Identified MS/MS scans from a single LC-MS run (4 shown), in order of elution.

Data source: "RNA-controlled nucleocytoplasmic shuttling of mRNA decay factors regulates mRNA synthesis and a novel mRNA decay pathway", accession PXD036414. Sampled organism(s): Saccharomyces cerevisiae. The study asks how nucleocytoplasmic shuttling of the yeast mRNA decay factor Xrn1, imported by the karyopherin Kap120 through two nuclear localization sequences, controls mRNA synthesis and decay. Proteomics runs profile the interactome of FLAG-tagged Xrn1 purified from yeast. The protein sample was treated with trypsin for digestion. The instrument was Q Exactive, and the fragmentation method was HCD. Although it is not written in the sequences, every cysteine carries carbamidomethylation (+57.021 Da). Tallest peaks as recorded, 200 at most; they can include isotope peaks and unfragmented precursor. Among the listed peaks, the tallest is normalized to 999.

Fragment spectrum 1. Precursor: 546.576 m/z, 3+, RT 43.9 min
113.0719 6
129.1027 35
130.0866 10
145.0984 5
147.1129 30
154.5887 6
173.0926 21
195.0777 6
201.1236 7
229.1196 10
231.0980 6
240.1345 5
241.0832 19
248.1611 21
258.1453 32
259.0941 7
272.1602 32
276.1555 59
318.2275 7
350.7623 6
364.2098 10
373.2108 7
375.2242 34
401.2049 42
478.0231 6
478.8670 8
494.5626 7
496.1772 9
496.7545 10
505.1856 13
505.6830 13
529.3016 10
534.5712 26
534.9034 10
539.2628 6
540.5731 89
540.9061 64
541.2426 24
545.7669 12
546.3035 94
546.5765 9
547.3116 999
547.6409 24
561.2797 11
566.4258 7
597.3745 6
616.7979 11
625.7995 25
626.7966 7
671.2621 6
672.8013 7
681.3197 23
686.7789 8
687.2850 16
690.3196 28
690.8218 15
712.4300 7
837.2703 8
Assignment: EEEEEEKDRSETK
Confidence: 0.95
Identified fragments: 540.5731 parent-H2O 3+, 540.9061 parent-H2O 3+ isotope, 129.1027 y(1)-H2O, 147.1129 y(1), 690.3196 y(11) 2+, 625.7995 y(10) 2+, 541.2426 parent-H2O 3+ 2nd isotope, 681.3197 y(11)-H2O 2+, 248.1611 y(2), 241.0832 b(2)-H2O, 690.8218 y(11) 2+ isotope, 616.7979 y(10)-H2O 2+, 561.2797 y(9) 2+, 130.0866 y(1)-NH3, 496.7545 y(8) 2+, 546.5765 parent 3+, 686.7789 b(11)-H2O 2+, 259.0941 b(2), 231.0980 a(2)

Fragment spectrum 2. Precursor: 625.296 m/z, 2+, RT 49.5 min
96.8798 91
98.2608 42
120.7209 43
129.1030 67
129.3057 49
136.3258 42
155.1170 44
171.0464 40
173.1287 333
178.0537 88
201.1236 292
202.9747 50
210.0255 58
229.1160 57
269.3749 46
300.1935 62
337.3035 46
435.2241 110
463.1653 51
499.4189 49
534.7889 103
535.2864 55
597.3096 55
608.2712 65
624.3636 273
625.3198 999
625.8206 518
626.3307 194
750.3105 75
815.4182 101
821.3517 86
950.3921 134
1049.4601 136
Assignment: SIVEANNNM[Oxidation]NK
Confidence: 0.90
Identified fragments: 173.1287 a(2), 201.1236 b(2), 1049.4601 y(9), 950.3921 y(8), 821.3517 y(7), 750.3105 y(6), 129.1030 y(1)-H2O, 300.1935 b(3), 229.1160 int. VE

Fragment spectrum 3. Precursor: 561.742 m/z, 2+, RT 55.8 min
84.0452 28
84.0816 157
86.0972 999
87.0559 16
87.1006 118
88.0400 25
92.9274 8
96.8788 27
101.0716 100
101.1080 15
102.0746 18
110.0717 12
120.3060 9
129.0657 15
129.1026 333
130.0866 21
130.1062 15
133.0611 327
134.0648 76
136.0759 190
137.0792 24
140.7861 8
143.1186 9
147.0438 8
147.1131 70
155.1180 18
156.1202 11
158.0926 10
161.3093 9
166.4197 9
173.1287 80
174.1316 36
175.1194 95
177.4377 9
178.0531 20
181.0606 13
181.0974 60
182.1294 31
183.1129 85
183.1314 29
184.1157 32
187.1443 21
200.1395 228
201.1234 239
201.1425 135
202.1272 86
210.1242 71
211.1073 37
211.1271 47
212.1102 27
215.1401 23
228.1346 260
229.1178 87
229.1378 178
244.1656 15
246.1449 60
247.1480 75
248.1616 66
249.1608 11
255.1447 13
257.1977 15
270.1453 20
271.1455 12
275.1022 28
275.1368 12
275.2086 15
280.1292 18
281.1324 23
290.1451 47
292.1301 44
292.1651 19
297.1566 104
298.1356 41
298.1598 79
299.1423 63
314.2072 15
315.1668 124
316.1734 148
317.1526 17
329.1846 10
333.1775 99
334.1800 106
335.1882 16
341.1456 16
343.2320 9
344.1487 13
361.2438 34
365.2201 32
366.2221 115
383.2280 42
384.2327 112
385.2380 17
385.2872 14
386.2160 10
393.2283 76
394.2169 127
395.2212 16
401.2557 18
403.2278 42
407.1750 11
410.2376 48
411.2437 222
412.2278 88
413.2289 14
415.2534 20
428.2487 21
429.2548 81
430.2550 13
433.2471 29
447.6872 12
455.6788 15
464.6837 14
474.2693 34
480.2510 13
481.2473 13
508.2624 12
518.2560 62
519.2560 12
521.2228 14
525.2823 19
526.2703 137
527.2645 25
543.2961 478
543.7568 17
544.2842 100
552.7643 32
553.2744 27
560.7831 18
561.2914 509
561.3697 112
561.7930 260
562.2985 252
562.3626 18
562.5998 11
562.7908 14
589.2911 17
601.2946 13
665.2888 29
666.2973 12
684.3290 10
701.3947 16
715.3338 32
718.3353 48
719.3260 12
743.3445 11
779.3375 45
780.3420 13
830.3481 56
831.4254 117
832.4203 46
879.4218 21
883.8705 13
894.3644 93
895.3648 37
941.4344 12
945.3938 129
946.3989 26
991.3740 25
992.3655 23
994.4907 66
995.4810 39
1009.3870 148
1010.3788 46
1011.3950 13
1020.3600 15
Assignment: IDDNM[Oxidation]DLDR
Confidence: 0.99
Identified fragments: 86.0972 imm(L/I), 201.1234 a(2), 1009.3870 y(8), 945.3938 y(8)-CH4SO, 87.1006 imm(L/I) isotope, 175.1194 y(1), 894.3644 y(7), 229.1178 b(2), 202.1272 a(2) isotope, 518.2560 y(4), 290.1451 y(2), 779.3375 y(6), 403.2278 y(3), 211.1073 b(2)-H2O, 895.3648 y(7) isotope, 715.3338 y(6)-CH4SO, 665.2888 y(5), 946.3989 y(8)-CH4SO isotope, 88.0400 imm(D), 991.3740 y(8)-H2O, 87.0559 imm(N), 344.1487 b(3), 601.2946 y(5)-CH4SO, 780.3420 y(6) isotope, 447.6872 y(7) 2+, 666.2973 y(5) isotope, 519.2560 y(4) isotope, 158.0926 y(1)-NH3

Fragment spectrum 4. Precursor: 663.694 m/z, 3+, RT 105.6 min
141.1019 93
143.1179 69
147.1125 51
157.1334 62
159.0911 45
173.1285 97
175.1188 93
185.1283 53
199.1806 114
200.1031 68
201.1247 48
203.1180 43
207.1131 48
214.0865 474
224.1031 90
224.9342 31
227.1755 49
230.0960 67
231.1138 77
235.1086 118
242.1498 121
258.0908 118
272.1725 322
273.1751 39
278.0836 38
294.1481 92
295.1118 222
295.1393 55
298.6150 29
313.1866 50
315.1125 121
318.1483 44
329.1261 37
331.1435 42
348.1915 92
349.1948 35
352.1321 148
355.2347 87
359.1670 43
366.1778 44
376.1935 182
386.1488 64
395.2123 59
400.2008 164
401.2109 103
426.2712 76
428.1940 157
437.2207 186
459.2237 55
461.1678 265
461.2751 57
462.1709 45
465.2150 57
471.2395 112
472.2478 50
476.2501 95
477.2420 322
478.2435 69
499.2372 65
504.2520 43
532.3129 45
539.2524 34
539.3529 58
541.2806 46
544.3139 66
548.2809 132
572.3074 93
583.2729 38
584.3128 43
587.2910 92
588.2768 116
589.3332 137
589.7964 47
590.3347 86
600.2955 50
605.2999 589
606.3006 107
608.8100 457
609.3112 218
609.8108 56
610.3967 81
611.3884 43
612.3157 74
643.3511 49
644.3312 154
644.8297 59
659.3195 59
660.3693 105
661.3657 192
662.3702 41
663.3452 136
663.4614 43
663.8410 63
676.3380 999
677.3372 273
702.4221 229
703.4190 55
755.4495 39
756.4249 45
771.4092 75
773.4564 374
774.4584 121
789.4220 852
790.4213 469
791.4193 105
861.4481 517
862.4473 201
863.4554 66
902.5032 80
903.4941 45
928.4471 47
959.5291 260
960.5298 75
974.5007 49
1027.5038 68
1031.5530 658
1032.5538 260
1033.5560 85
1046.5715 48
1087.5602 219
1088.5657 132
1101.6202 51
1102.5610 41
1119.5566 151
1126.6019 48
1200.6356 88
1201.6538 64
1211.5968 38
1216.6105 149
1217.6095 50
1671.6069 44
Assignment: YALQLLAPCGILAQTSNR
Confidence: 0.99
Identified fragments: 676.3380 y(6), 789.4220 y(7), 605.2999 y(5), 790.4213 y(7) isotope, 608.8100 y(11) 2+, 773.4564 b(7), 477.2420 y(4), 677.3372 y(6) isotope, 959.5291 y(9), 702.4221 b(6), 1087.5602 b(10), 609.3112 y(11) 2+ isotope, 376.1935 y(3), 428.1940 int. PCGI, 644.3312 y(12) 2+, 1119.5566 y(10), 1216.6105 y(11), 589.3332 b(5), 1088.5657 b(10) isotope, 774.4584 b(7) isotope, 315.1125 int. PCG, 242.1498 int. LQ, 258.0908 int. PC, 235.1086 b(2), 588.2768 y(5)-NH3, 199.1806 int. LL-CO, 606.3006 y(5) isotope, 791.4193 y(7) 2nd isotope, 476.2501 b(4), 175.1188 y(1), 572.3074 b(5)-NH3, 587.2910 y(5)-H2O, 348.1915 b(3), 294.1481 y(5)-H2O 2+, 1200.6356 b(11), 355.2347 int. LQL, 590.3347 b(5) isotope, 902.5032 y(8), 426.2712 int. ALQL, 960.5298 y(9) isotope, 771.4092 y(7)-H2O, 612.3157 int. PCGILA, 478.2435 y(4) isotope, 200.1031 int. AQ, 230.0960 int. PC-CO, 386.1488 int. APCG, 157.1334 int. AL-CO, 395.2123 y(7) 2+, 644.8297 y(12) 2+ isotope, 609.8108 y(11) 2+ 2nd isotope, 459.2237 b(4)-NH3, 703.4190 b(6) isotope, 185.1283 int. AL, 600.2955 y(11)-NH3 2+, 313.1866 int. ALQ, 1217.6095 y(11) isotope, 227.1755 int. LL, 207.1131 a(2), 541.2806 int. PCGIL, 756.4249 b(7)-NH3, 359.1670 y(3)-NH3, 331.1435 int. CGI, 755.4495 b(7)-H2O, 329.1261 int. APC, 349.1948 b(3) isotope